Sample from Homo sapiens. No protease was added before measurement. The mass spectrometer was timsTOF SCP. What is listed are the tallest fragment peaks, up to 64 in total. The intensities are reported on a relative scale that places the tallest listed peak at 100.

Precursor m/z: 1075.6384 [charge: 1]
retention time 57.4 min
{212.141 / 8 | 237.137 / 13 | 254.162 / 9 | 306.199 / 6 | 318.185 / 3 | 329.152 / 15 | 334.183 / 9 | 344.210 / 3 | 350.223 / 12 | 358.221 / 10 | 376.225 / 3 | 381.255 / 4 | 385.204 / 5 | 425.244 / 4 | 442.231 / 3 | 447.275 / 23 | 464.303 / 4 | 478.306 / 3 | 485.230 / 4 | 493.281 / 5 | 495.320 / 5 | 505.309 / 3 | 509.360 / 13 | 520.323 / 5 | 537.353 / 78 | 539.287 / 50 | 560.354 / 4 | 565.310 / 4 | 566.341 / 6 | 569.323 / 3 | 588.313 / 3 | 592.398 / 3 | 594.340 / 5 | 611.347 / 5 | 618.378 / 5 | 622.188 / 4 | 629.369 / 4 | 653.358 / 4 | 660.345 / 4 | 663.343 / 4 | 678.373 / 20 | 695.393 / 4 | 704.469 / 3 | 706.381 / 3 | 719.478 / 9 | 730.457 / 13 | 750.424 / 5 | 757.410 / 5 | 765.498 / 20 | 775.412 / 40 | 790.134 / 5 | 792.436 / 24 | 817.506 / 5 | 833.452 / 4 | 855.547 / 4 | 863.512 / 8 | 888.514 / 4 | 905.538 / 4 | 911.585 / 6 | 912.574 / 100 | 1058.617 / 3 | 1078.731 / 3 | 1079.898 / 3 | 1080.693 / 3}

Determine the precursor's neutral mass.
From (m/z − 1.00728) × 1 we get 1074.631 Da.

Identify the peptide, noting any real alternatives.
GLLPRPIFY
Reliability: 0.99

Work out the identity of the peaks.
537.353 = b_5, 539.287 = y_4, 775.412 = y_6-NH3, 792.436 = y_6, 678.373 = y_5-NH3, 329.152 = y_2, 509.360 = a_5, 730.457 = b_7-NH3, 254.162 = int PR, 520.323 = b_5-NH3, 381.255 = b_4, 464.303 = int LPRP, 695.393 = y_5, 905.538 = y_7, 888.514 = y_7-NH3, 1058.617 = precursor-NH3, 442.231 = y_3

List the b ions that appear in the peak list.
b4 and b5.

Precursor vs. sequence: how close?
That is an error of +7.9 ppm, since the calculated m/z is 1075.6299.